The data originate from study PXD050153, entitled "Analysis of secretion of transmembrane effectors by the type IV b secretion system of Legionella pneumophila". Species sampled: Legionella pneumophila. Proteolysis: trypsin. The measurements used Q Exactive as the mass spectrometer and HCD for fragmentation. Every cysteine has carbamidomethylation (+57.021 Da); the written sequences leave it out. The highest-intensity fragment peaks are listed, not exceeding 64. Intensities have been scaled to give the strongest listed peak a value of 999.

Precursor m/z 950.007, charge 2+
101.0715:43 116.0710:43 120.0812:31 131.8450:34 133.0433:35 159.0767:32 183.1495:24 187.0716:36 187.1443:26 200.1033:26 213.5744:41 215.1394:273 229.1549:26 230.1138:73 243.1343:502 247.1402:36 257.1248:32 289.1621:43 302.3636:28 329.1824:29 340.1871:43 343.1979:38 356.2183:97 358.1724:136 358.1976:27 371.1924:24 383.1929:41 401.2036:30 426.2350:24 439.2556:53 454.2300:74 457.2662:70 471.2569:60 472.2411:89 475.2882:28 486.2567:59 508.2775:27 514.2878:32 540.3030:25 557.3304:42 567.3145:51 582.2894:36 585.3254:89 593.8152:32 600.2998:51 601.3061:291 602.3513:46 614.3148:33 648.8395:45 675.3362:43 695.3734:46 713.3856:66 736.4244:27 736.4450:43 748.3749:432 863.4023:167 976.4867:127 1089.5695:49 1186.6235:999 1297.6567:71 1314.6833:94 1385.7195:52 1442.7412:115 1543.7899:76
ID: VE(me)ITGAQPILDFPNTGGR - 90%
Calculated monoisotopic mass: 1897.9898 Da; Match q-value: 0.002; Source protein: Lpg1974 family pore-forming outer membrane protein (O6C86_10850, A0AAP3HGA8); Residues: 256-273; Protein's organism: Legionella pneumophila; Neutral mass: 1897.999 Da
Peak identities: y3 = 289.1621, y6 = 601.3061, y7 = 748.3749, y8 = 863.4023, y9 = 976.4867, y10 = 1089.5695, y11 = 1186.6235, y11++ = 593.8152, y12 = 1314.6833, y13 = 1385.7195, y14 = 1442.7412, y15 = 1543.7899, b2 = 243.1343, b3 = 356.2183, b4 = 457.2662, b5 = 514.2878, b6 = 585.3254, b7 = 713.3856, y12-NH3 = 1297.6567, y12-H2O++ = 648.8395, b4-H2O = 439.2556, b6-H2O = 567.3145, b7-H2O = 695.3734, a2 = 215.1394, a6 = 557.3304, internal TG = 159.0767, internal AQ = 200.1033, internal TGA = 230.1138, internal GAQ = 257.1248, internal E(me)IT-H2O = 340.1871, internal ITGA = 343.1979, internal TGAQ = 358.1724, internal E(me)IT = 358.1976, imm Q = 101.0715, imm F = 120.0812